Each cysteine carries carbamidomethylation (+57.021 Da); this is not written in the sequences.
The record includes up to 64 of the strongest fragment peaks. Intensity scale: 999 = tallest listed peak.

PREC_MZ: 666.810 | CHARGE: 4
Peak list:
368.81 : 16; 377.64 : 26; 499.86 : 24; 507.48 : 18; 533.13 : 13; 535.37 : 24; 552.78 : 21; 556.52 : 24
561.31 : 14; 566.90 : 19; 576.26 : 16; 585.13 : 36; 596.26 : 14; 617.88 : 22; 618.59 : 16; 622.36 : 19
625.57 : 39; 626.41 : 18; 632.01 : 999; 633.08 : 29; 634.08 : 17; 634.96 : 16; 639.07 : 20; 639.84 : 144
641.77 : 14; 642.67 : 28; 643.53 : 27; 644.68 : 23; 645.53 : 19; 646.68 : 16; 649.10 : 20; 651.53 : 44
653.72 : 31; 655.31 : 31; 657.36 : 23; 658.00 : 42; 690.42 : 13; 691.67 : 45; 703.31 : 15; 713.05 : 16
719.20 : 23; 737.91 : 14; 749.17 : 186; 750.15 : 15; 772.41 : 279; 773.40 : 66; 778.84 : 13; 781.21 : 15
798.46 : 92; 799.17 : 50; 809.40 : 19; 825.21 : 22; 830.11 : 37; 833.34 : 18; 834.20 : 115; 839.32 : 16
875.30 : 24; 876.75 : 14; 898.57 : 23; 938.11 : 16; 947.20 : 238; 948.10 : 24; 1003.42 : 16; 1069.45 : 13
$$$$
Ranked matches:
  KYYSTEPEAVDFLECAEEAREK	fairly confident, 90%
Elemental formula: C116H174N28O42S; Share of listed intensity explained: 60%; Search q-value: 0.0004; Protein's organism: Mus musculus
Peak identities: b9++ 535.37, y10++ 617.88, y16+++ 632.01, y11++ 691.67, y12++ 749.17, b6 or b13++ 772.41, y13++ 798.46, y14++ 834.20, y15++ 898.57, y16++ 947.20

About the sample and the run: The sample was prepared from Mus musculus. Experimental condition: run type: fraction series; material: bone marrow-derived macrophage conditioned medium; medium: serum-free medium; time: 24 hours culture; extract: SDS-PAGE gel slices, in-gel trypsin digest. The peptides result from digestion with trypsin. Acquisition instrument: LTQ Orbitrap. Low-resolution MS/MS; allow 0.5 m/z on fragment masses.